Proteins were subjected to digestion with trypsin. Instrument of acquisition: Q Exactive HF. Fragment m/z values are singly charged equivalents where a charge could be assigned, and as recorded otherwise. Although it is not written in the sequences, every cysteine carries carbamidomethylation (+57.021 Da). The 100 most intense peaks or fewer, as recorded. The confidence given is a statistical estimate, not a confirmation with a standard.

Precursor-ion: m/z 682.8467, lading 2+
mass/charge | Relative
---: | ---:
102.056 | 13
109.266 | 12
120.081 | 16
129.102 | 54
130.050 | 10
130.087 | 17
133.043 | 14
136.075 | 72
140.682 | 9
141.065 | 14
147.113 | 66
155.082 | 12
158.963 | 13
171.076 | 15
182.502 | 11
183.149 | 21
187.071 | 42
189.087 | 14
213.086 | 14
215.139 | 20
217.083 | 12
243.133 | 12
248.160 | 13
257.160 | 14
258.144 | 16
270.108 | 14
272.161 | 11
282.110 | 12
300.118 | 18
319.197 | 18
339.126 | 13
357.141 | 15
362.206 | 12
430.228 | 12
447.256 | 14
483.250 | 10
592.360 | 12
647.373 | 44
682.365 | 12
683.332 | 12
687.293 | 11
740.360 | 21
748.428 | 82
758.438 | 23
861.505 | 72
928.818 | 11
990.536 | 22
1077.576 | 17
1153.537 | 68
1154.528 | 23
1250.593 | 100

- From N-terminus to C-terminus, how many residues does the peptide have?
  A total of 13 residues.

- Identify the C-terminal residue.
  K = lysine.

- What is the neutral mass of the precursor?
  Neutral mass = 2 × (m/z − 1.00728) = 1363.679 Da.

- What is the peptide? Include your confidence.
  {"ADTSELTSLQATK": 0.99}

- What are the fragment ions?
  [(147.113, "y1"), (248.160, "y2"), (319.197, "y3"), (447.256, "y4"), (647.373, "y6"), (861.505, "y8"), (1077.576, "y10"), (187.071, "b2"), (129.102, "y1-H2O"), (130.087, "y1-NH3"), (430.228, "y4-NH3"), (270.108, "b3-H2O"), (357.141, "b4-H2O"), (102.056, "imm(E)")]

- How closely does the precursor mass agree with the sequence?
  The calculated m/z comes out at 682.8488, for an error of -3.1 ppm.

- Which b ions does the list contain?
  b2.

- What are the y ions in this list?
  y1, y2, y3, y4, y6, y8 and y10.